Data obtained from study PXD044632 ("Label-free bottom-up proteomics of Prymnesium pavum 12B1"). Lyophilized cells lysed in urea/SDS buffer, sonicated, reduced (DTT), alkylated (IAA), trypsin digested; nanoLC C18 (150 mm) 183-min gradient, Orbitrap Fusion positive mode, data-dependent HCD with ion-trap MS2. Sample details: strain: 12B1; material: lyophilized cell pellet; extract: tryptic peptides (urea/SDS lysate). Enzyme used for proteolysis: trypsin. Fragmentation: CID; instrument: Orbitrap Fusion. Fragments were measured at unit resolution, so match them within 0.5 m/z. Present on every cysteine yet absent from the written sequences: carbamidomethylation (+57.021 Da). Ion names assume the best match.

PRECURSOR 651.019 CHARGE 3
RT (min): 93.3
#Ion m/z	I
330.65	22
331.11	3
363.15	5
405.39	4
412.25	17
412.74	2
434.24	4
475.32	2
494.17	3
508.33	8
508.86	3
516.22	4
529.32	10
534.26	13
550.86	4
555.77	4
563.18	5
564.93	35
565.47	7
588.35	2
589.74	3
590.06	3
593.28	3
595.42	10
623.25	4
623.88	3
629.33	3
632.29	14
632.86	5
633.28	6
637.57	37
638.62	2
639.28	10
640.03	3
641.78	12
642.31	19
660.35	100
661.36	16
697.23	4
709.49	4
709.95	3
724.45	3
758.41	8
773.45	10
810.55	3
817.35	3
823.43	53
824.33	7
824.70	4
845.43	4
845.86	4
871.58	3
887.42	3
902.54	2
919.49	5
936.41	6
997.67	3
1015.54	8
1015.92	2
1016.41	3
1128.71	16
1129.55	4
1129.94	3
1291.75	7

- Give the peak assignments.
  330.65 = y6 2+, 363.15 = y3, 412.25 = y7 2+, 434.24 = y4, 508.33 = b9 2+, 534.26 = b4, 563.18 = y5, 564.93 = b10 2+, 637.57 = b11-H2O 2+, 642.31 = y6-H2O, 660.35 = y6, 661.36 = y6 isotope, 709.49 = y13 2+, 823.43 = y7, 824.33 = y7 isotope, 902.54 = b8, 919.49 = y8-NH3, 936.41 = y8, 1015.54 = b9, 1128.71 = b10, 1129.55 = b10 isotope, 1291.75 = b11

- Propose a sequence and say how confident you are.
  EKLYPTIGLLYPEATSR - very strong

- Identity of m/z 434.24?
  The peak at m/z 434.24 is y4: the last 4 residues (ATSR), charge 1+.

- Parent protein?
  V-type proton ATPase subunit (AB1Y20_019006, A0AB34JRY3), residues 233 to 249.